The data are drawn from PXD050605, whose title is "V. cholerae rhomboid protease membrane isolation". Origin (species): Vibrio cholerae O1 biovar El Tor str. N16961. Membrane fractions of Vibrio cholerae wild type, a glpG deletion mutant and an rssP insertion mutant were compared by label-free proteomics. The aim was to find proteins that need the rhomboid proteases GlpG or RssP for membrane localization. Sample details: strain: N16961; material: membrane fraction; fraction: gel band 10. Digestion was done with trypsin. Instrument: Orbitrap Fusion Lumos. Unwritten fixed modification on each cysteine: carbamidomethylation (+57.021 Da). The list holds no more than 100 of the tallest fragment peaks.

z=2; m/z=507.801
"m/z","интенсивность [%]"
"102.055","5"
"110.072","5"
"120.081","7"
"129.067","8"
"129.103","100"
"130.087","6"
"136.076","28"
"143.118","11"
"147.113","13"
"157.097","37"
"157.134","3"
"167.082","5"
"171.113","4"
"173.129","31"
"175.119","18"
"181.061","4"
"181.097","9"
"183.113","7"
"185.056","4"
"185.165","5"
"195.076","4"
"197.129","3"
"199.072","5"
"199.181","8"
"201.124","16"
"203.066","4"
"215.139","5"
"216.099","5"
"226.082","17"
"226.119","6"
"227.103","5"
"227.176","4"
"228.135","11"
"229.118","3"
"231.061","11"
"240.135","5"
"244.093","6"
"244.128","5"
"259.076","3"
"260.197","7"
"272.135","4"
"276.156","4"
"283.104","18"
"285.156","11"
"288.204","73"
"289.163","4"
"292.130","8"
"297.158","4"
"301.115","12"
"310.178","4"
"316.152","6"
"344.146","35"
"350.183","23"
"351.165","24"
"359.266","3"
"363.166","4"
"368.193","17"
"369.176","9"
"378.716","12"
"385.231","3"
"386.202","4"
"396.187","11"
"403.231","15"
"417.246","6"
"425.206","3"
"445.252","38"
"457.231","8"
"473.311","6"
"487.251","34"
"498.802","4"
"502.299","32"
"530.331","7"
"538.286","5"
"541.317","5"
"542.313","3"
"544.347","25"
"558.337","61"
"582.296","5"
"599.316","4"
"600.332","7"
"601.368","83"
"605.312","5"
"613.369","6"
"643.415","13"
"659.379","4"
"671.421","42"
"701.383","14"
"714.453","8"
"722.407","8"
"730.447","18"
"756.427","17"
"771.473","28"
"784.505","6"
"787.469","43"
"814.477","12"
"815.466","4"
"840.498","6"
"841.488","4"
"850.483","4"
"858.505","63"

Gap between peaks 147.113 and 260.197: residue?
The peaks are 113.084 apart, matching leucine or isoleucine (L/I) with residue mass 113.084.

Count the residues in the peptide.
Number of residues: 11.

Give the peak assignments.
147.113 [y1] | 260.197 [y2] | 359.266 [y3] | 473.311 [y4] | 544.347 [y5] | 643.415 [y6] | 730.447 [y7] | 787.469 [y8] | 858.505 [y9] | 157.097 [b2] | 228.135 [b3] | 285.156 [b4] | 130.087 [y1-NH3] | 385.231 [y8-H2O(2+)] | 840.498 [y9-H2O] | 841.488 [y9-NH3] | 850.483 [b10-H2O] | 129.103 [a2] | 498.802 [p-H2O(2+)] | 216.099 [int(AGS)] | 226.119 [int(GSV-H2O)] | 244.128 [int(GSV)]

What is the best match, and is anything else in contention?
GVAGSVANVLK
Confidence in the match: firm, 99%
Another precursor seems to contribute: ENGIVVDIR (2+, m/z 507.78): 175.119 [y1] | 244.093 [b2] | 288.204 [y2] | 301.115 [b3] | 403.231 [y3] | 502.299 [y4] | 601.368 [y5] | 714.453 [y6] | 771.473 [y7]